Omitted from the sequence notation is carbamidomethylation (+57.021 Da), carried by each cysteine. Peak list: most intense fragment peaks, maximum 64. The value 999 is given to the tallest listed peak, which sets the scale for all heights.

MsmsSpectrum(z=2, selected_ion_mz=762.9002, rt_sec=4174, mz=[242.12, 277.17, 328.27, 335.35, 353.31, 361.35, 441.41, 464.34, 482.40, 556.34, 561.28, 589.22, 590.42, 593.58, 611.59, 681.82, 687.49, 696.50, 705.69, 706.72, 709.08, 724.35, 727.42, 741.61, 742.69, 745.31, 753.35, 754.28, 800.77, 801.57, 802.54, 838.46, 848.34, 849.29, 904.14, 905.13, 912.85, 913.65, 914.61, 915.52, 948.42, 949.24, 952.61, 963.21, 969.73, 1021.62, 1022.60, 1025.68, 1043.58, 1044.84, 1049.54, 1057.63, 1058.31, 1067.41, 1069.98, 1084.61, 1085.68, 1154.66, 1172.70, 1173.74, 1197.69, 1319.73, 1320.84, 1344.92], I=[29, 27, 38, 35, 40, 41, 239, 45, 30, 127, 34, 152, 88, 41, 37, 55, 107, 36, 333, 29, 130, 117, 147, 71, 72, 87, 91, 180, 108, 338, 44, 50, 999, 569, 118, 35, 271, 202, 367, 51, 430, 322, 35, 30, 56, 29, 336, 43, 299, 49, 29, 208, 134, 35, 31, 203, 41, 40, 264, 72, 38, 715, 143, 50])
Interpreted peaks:
y2 328.27
y3 441.41
y4 556.34
y5 687.49
y6 801.57
y7 914.61
y8 1043.58
y9 1172.70
y10 1319.73
y11++ 727.42
b3 353.31
b4 482.40
b6 724.35
b7 838.46
b9 1084.61
b10 1197.69
y8-H2O 1025.68
y9-H2O 1154.66
b3-H2O 335.35
b4-H2O 464.34
b8-NH3 952.61
a6 696.50
p-H2O++ 754.28
y6 isotope 802.54
y7 isotope 915.52
b9 isotope 1085.68
y9 isotope 1173.74
y10 isotope 1320.84
Best hit: AK[+6.0201]FEELNMDLFR[+6.0201] [0.99]
Modified residues: a heavy SILAC label on K2 and a heavy SILAC label on R12; Intensity explained: 42%; Bonds covered: 10 of 11; Protein: Endoplasmic reticulum chaperone BiP (Hspa5, P20029); Species: Mus musculus; Residues the ladder does not order: F11-R12

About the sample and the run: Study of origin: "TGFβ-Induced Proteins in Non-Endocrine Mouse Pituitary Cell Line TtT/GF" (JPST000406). organism=Mus musculus. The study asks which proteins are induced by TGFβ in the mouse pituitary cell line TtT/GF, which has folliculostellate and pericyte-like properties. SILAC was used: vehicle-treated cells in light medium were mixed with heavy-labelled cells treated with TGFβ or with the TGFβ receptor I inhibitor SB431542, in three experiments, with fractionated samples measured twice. The sample: strain: TtT/GF; material: cultured cells; silac mix: vehicle (light) and TGFβ (heavy); fraction: fraction 5. Proteolysis was carried out with trypsin. Instrument of acquisition: LTQ Orbitrap. Fragment m/z values are accurate only to about 0.5.